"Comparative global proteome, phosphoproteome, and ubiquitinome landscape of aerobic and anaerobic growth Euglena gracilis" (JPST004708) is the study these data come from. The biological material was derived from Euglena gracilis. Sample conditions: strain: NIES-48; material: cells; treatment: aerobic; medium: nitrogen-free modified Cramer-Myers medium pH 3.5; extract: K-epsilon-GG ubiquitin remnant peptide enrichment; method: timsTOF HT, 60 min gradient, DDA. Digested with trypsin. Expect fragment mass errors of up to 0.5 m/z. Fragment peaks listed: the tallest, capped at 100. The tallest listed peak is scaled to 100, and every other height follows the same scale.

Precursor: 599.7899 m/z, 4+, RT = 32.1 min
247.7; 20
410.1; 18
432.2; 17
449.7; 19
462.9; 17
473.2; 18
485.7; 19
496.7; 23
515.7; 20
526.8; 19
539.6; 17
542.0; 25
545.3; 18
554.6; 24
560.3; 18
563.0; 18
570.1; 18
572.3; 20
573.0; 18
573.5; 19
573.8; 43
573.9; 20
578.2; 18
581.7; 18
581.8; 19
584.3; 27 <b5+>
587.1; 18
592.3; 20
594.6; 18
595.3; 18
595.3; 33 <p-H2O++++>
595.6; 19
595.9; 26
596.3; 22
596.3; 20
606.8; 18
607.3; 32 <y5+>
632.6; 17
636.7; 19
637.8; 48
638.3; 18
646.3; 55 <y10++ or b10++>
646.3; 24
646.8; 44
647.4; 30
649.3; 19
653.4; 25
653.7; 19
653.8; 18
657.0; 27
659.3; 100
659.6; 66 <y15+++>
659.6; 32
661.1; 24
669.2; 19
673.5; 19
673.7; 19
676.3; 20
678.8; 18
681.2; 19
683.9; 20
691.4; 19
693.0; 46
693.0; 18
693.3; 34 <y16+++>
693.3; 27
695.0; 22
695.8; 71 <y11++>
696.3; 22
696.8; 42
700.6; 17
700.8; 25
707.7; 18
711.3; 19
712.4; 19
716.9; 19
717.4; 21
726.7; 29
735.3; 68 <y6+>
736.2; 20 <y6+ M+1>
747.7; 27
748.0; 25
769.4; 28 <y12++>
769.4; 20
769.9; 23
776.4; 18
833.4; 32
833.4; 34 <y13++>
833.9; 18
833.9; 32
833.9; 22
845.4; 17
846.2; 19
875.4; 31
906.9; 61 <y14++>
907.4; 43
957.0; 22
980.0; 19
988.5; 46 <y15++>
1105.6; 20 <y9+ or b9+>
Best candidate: GVYTYM(+15.99)QFVWNKKQSDVMR
Assignment confidence: secure
Modifications: oxidation on M6
Precursor mass error: -6.2 ppm
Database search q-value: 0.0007
Order not shown by the fragments: G1-Y3, V9-K13, S15-R19